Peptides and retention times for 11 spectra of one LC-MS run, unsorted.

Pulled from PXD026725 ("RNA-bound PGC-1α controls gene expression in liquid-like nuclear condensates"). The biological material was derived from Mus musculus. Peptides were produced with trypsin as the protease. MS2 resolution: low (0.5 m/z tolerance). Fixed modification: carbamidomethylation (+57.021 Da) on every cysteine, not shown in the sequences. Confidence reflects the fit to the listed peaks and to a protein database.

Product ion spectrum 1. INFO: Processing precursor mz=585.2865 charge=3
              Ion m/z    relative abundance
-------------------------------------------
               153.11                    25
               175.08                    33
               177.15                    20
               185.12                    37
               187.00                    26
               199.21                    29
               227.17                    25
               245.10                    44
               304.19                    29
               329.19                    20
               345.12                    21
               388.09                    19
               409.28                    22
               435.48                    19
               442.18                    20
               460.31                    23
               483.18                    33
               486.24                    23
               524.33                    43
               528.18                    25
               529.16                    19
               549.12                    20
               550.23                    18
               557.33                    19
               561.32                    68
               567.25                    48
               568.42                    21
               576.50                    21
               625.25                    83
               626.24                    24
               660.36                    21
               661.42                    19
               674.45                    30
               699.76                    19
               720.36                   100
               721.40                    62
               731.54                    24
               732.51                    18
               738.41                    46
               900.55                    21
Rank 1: LAEQFAAGEVLTDM[Oxidation]SR
Confidence: 99%
Close rivals: none in contention
Assignments: y1 (175.08) | b2 (185.12) | y3 (409.28) | b4 (442.18) | y4 (524.33) | y5 (625.25) | y5 13C (626.24) | b6 (660.36) | b7 (731.54) | y6 (738.41)
Eluted at 52.8 min

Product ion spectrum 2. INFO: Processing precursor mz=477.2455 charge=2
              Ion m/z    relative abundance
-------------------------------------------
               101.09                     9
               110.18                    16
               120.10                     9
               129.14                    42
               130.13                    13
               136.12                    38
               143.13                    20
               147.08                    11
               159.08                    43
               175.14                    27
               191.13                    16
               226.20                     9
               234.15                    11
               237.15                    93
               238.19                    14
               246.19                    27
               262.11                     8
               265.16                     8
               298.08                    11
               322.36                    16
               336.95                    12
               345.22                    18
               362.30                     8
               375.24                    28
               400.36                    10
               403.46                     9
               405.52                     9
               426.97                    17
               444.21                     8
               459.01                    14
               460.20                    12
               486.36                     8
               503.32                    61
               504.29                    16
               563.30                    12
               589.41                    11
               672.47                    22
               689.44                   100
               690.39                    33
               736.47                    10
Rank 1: TYWKEAR
Confidence: 99%
Close rivals: none in contention
Assignments: immonium Y (136.12) | immonium W (159.08) | y1 (175.14) | a2 (237.15) | y2 (246.19) | b2 (265.16) | y5++ (345.22) | y3 (375.24) | y6++ (426.97) | y4 (503.32) | y4 13C (504.29) | y5 (689.44) | y5 13C (690.39)
Eluted at 23.4 min

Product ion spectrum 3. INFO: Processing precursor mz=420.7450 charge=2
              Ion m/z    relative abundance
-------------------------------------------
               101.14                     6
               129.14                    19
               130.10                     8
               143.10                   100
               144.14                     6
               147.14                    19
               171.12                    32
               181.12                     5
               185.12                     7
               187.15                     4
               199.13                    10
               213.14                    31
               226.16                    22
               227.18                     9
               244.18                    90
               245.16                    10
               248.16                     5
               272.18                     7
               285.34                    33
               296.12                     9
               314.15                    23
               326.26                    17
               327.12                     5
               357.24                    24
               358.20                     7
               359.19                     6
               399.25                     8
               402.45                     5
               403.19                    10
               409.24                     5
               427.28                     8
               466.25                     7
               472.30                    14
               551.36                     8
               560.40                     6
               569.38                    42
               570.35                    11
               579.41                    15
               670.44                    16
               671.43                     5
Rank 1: GLTPDLPK
Confidence: 99%
Close rivals: none in contention
Assignments: y1-H2O (129.14) | a2 (143.10) | y1 (147.14) | b2 (171.12) | y2-H2O (226.16) | y2 or a3 (244.18) | b3 (272.18) | y5++ (285.34) | y3 (357.24) | y3 13C (358.20) | b5-H2O (466.25) | y4 (472.30) | y5-H2O (551.36) | y5 (569.38) | y5 13C (570.35) | b6-H2O (579.41) | y6 (670.44) | y6 13C (671.43)
Eluted at 42.2 min

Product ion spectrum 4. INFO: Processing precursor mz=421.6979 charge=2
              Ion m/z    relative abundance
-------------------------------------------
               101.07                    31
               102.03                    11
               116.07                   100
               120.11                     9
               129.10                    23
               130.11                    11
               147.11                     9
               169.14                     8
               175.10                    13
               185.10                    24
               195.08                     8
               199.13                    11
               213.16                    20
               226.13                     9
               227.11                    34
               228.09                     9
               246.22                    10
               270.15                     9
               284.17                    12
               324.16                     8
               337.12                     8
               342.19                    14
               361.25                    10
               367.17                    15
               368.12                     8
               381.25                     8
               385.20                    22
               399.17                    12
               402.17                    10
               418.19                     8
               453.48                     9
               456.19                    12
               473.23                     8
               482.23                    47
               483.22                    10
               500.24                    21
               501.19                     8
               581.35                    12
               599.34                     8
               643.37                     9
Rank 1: DPEGTVQP
Confidence: 99%
Close rivals: none in contention
Assignments: y1 (116.07) | a2 (185.10) | b2-H2O (195.08) | b2 (213.16) | y2-H2O (226.13) | y2-NH3 (227.11) | b3-H2O (324.16) | b3 (342.19) | b4-H2O (381.25) | b4 (399.17) | b5-H2O (482.23) | b5-H2O 13C (483.22) | b5 (500.24) | b5 13C (501.19) | b6-H2O (581.35) | b6 (599.34)
Eluted at 26.9 min

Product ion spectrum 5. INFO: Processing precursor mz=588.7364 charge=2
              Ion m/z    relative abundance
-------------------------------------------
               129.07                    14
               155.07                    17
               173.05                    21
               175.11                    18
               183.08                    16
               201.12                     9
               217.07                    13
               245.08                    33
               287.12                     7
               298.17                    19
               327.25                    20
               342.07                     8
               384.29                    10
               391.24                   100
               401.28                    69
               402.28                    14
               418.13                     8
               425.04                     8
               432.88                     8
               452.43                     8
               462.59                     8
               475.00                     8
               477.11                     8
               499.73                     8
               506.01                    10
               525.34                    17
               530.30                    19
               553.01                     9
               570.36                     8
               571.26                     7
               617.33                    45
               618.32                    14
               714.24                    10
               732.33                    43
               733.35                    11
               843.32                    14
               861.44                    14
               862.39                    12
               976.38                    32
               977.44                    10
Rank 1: EADEDSEPER
Confidence: 99%
Close rivals: none in contention
Assignments: a2 (173.05) | y1 (175.11) | b2-H2O (183.08) | b2 (201.12) | y2-NH3 (287.12) | b3-H2O (298.17) | y3-NH3 (384.29) | y3 (401.28) | y3 13C (402.28) | y4 (530.30) | y5 (617.33) | y5 13C (618.32) | y6-H2O (714.24) | y6 (732.33) | y6 13C (733.35) | y7-H2O (843.32) | y7 (861.44) | y8 (976.38) | y8 13C (977.44)
Eluted at 16.2 min

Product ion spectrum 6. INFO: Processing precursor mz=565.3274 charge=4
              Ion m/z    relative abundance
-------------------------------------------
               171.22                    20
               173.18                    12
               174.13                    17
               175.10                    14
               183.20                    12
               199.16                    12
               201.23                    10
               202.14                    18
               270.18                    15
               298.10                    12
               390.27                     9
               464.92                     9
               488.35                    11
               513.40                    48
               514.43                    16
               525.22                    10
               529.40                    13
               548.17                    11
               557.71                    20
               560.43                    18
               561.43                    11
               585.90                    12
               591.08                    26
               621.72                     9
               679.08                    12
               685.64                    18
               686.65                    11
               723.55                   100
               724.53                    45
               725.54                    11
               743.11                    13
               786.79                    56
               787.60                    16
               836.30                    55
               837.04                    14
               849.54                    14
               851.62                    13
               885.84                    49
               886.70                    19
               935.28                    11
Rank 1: NSSTVVVSDKYNLKPIPLKR
Confidence: 99%
Close rivals: none in contention
Assignments: a2 (174.13) | b2 (202.14) | b4 (390.27) | y4 (513.40) | y4 13C (514.43) | b11++ or y15+++ (591.08) | y10++ (621.72) | y11++ (685.64) | y6 (723.55) | y6 13C (724.53) | y12++ (743.11) | y13++ (786.79) | y14++ (836.30) | y7 (851.62) | y15++ (885.84) | y16++ (935.28)
Eluted at 43.9 min

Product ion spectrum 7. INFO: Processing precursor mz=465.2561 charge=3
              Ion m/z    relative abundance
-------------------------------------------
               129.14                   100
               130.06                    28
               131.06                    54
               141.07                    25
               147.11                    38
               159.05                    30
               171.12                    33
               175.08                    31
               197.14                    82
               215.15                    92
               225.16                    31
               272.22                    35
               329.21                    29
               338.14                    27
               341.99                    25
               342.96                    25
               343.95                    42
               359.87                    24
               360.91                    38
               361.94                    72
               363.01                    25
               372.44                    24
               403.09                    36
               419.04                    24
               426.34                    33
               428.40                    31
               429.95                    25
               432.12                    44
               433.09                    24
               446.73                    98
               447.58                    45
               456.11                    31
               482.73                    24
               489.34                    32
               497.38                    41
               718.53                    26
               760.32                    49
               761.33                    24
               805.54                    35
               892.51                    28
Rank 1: ELSATSSTQKITK
Confidence: 99%
Close rivals: none in contention
Assignments: y1-H2O (129.14) | y1 (147.11) | a2 (215.15) | b2-H2O (225.16) | y6++ (359.87) | y7++ (403.09) | y8++ (446.73) | y4 (489.34) | y9++ (497.38) | y6 (718.53) | y7 (805.54) | y8 (892.51)
Eluted at 23.7 min

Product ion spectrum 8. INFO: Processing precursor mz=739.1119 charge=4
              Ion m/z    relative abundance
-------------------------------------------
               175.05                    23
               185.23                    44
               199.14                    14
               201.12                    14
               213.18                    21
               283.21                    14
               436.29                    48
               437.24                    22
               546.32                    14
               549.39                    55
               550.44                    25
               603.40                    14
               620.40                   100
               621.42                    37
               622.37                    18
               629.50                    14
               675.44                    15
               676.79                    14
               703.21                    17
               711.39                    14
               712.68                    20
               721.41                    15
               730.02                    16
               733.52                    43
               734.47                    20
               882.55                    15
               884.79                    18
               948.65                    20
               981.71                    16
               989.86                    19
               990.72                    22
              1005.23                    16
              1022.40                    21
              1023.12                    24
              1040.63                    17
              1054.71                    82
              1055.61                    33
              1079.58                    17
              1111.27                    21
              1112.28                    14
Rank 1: VIAQYHAVM[Oxidation]NDHHTSEEELLAIFNR
Confidence: 99%
Close rivals: none in contention
Assignments: y1 (175.05) | a2 (185.23) | b2 (213.18) | y3 (436.29) | y4 (549.39) | y4 13C (550.44) | y5-NH3 (603.40) | y5 (620.40) | y5 13C (621.42) | y12++ (711.39) | y6 (733.52) | y6 13C (734.47) | b8 (882.55) | b17++ (989.86) | b18++ (1054.71) | b19++ (1111.27)
Eluted at 58.9 min

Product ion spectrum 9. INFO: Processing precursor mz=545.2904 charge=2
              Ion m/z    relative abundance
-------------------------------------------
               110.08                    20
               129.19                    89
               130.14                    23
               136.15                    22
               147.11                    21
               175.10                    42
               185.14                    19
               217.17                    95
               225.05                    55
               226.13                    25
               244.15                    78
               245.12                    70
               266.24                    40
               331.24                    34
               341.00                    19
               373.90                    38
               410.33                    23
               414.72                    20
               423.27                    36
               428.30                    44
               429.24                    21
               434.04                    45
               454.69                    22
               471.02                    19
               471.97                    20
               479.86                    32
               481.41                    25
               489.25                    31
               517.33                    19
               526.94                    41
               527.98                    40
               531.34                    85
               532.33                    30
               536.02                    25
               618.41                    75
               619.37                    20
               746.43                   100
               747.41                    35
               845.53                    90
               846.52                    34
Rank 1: MLVKEQGER
Confidence: 99%
Close rivals: none in contention
Assignments: y1 (175.10) | a2 (217.17) | y6++ (373.90) | y7++ (423.27) | y8-H2O++ (471.02) | y8++ (479.86) | y4 (489.25) | y5 (618.41) | y5 13C (619.37) | y6 (746.43) | y6 13C (747.41) | y7 (845.53) | y7 13C (846.52)
Eluted at 20.3 min

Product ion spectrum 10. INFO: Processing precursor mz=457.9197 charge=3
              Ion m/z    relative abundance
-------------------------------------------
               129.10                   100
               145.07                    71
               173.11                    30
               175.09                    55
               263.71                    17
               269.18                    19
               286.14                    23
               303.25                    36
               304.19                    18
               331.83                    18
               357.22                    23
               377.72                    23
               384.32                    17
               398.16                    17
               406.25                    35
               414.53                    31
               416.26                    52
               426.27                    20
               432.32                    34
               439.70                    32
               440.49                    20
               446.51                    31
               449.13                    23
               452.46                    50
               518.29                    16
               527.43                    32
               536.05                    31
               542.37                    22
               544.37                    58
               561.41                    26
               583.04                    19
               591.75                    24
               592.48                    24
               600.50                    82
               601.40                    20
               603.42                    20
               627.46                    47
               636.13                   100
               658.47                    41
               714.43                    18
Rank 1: TAERQKNQLQR
Confidence: 99%
Close rivals: none in contention
Assignments: a2 (145.07) | b2 (173.11) | y1 (175.09) | y2-NH3 (286.14) | y2 (303.25) | y3 (416.26) | y8++ (536.05) | y4 (544.37) | y9++ (600.50) | y10++ (636.13) | y5 (658.47) | b6 (714.43)
Eluted at 14.8 min

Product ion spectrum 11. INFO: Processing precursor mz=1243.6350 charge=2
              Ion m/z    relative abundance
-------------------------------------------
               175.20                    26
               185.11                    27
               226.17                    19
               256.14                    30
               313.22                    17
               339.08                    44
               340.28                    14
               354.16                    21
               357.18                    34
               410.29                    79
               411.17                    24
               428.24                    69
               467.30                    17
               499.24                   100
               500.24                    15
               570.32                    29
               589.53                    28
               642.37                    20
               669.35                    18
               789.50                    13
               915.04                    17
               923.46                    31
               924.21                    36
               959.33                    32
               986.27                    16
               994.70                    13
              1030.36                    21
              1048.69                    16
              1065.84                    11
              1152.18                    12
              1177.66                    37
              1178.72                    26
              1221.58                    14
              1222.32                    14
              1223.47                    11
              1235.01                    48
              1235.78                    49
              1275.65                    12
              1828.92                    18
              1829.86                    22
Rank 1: [Acetyl]-AAATAAAAPQQLSDEELFSQLRR
Confidence: 99%
Close rivals: none in contention
Assignments: y1 (175.20) | b2 (185.11) | b3 (256.14) | y2-H2O (313.22) | b4-H2O (339.08) | b4 (357.18) | b5-H2O (410.29) | b5-H2O 13C (411.17) | b5 (428.24) | b6 (499.24) | b6 13C (500.24) | b7 (570.32) | y5-NH3 (642.37) | y6-NH3 (789.50) | y15++ (923.46) | y16++ (959.33) | y17++ (994.70) | y18++ (1030.36) | y8 (1048.69) | y19++ (1065.84) | y9 (1177.66) | y9 13C (1178.72) | precursor-H2O++ (1235.01) | y10-NH3 (1275.65) | y15-NH3 (1828.92) | y15-NH3 13C (1829.86)
Eluted at 61.1 min